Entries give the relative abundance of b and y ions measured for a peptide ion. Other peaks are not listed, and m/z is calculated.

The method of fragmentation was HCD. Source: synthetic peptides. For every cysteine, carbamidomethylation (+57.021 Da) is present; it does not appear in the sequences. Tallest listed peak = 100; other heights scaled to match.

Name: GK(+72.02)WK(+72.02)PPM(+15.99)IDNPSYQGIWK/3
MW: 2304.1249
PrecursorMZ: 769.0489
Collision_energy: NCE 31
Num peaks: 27
147.113 43 y1
258.145 100 b2
333.192 40 y2
371.200 5 b5++
419.727 6 b6++
444.224 43 b3
446.276 6 y3
489.756 33 y8++
503.298 13 y4
546.777 11 y9++
631.356 1 y5
644.340 28 b4
664.321 5 b10++
734.350 1 y12++
741.393 28 b5
756.364 9 b12++
782.877 15 y13++
794.420 2 y6
831.403 47 y14++
881.452 26 y7
930.435 4 b15++
978.504 55 y8
985.481 1 b7
1024.501 9 y16++
1092.547 11 y9
1207.574 13 y10
1320.658 3 y11

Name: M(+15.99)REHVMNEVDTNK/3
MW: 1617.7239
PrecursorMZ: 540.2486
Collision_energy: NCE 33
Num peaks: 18
147.113 19 y1
181.605 21 y3++
261.156 11 y2
285.626 53 b4++
335.160 56 b5++
362.203 17 y3
400.681 6 b6++
457.702 25 b7++
477.230 14 y4
522.224 38 b8++
570.245 100 b4
571.758 8 b9++
576.299 18 y5
629.271 12 b10++
669.314 26 b5
705.341 11 y6
819.384 38 y7
950.425 28 y8

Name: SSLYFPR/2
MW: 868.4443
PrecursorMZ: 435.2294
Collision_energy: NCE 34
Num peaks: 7
175.071 9 b2
175.119 100 y1
272.172 29 y2
419.240 36 y3
582.303 76 y4
695.388 32 y5
782.420 6 y6

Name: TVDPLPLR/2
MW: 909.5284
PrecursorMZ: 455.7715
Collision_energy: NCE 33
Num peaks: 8
175.119 28 y1
201.123 11 b2
288.203 100 y2
316.150 1 b3
385.256 3 y3
413.203 16 b4
526.287 2 b5
623.340 2 b6

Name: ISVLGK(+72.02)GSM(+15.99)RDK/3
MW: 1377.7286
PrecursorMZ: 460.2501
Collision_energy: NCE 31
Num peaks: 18
147.113 66 y1
201.123 36 b2
262.140 5 y2
283.142 1 y4++
300.192 4 b3
355.169 2 y6++
364.221 7 b7++
418.241 6 y3
455.227 6 y7++
483.737 30 y8++
540.279 41 y9++
589.814 48 y10++
633.330 100 y11++
652.308 13 y5
709.330 21 y6
961.502 3 b9
966.467 11 y8
1079.551 1 y9

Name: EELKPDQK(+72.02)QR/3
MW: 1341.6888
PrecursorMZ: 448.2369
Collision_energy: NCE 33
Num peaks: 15
152.092 1 y2++
175.119 28 y1
252.150 3 y3++
259.092 3 b2
303.178 54 y2
316.180 1 y4++
422.220 54 y6++
486.267 42 y7++
503.294 55 y3
542.809 2 y8++
631.352 37 y4
746.379 29 y5
840.410 7 b7
843.432 100 y6
971.527 1 y7

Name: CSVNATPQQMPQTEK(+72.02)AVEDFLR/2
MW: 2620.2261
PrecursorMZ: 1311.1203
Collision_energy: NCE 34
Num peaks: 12
175.119 20 y1
435.271 25 y3
550.298 10 y4
679.341 22 y5
778.409 12 y6
849.446 15 y7
1049.563 9 y8
1279.653 12 y10
1504.764 100 y12
1635.805 16 y13
1763.863 8 y14
1988.975 36 y16

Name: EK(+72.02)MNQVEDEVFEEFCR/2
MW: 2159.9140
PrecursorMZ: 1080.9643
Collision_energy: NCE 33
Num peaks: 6
175.119 44 y1
330.166 100 b2
461.206 19 b3
575.249 12 b4
703.308 18 b5
802.376 8 b6

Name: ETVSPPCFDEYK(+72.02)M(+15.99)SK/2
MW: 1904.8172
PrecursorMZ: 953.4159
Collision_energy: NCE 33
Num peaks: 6
147.113 100 y1
231.098 14 b2
234.145 22 y2
330.166 21 b3
744.360 44 y5
873.402 32 y6

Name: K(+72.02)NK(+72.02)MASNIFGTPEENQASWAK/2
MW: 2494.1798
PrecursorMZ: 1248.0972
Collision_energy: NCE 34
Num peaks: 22
147.113 8 y1
218.150 12 y2
315.166 45 b2
404.229 12 y3
491.261 20 y4
515.282 100 b3
562.298 15 y5
646.323 11 b4
690.357 7 y6
717.358 15 b12++
717.360 15 b5
804.392 18 b6
804.400 18 y7
933.442 13 y8
1031.519 10 b8
1159.538 77 y10
1260.585 8 y11
1317.607 28 y12
1464.675 25 y13
1577.759 5 y14
1691.795 5 b14
1691.802 5 y15

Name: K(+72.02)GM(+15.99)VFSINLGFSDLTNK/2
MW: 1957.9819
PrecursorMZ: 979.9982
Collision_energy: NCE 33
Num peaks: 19
147.113 15 y1
258.145 44 b2
261.156 23 y2
362.203 30 y3
405.180 100 b3
475.287 18 y4
504.249 29 b4
590.314 7 y5
651.317 6 b5
677.346 31 y6
824.415 14 y7
881.436 37 y8
965.476 9 b8
994.520 25 y9
1108.563 34 y10
1221.647 12 y11
1308.679 49 y12
1455.748 43 y13
1554.816 9 y14

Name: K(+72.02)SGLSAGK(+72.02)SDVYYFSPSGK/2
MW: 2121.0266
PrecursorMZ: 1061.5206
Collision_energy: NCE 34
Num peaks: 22
147.113 13 y1
204.134 18 y2
288.155 24 b2
291.166 11 y3
345.177 93 b3
388.219 100 y4
458.261 9 b4
475.251 85 y5
545.293 7 b5
616.330 10 b6
622.320 37 y6
673.352 8 b7
785.383 42 y7
873.468 6 b8
948.446 38 y8
1047.515 17 y9
1162.542 19 y10
1249.573 39 y11
1449.690 28 y12
1506.711 37 y13
1577.748 17 y14
1664.780 25 y15

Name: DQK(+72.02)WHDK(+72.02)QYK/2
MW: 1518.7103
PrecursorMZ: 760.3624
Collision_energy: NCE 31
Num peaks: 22
147.113 47 y1
244.093 22 b2
310.176 44 y2
384.177 1 b5++
438.235 4 y3
444.209 100 b3
445.722 5 y6++
538.762 7 y7++
605.778 7 b8++
630.288 11 b4
638.351 22 y4
638.820 23 y8++
702.849 4 y9++
753.378 31 y5
767.347 14 b5
882.374 11 b6
890.437 63 y6
1076.516 50 y7
1082.490 7 b7
1210.549 14 b8
1276.632 12 y8
1373.612 6 b9